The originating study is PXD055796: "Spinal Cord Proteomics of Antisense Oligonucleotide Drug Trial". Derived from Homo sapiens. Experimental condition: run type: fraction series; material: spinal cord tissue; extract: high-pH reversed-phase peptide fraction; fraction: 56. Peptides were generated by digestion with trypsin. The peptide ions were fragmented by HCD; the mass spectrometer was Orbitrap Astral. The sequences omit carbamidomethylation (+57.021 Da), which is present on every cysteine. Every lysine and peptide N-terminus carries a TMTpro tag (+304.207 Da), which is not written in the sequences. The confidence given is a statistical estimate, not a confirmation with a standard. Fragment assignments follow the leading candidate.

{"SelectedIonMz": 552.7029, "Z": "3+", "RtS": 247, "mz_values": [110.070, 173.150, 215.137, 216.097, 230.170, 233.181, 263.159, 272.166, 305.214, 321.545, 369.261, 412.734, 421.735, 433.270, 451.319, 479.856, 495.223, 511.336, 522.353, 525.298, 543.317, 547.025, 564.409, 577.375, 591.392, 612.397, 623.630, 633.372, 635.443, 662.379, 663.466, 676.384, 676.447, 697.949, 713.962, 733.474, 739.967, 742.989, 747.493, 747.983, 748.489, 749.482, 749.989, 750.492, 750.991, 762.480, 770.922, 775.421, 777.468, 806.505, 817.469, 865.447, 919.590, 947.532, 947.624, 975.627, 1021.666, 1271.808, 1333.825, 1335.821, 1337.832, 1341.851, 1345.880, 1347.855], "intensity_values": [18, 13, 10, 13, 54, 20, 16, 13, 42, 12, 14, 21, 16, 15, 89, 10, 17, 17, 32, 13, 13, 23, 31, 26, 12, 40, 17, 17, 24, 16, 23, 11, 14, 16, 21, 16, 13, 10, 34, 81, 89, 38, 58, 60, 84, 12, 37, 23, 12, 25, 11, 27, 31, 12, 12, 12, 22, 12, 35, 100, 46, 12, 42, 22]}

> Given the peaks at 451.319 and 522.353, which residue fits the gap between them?
The difference is 71.034, which corresponds to alanine (A), residue mass 71.037.

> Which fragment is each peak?
451.319: y1
305.214: tag ion
749.482: y4
522.353: y2
919.590: y6
806.505: y5
635.443: y3
547.025: precursor-NH3+++
1021.666: b4
511.336: b4++
369.261: b1++

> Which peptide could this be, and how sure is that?
KLGNLAK (0.95)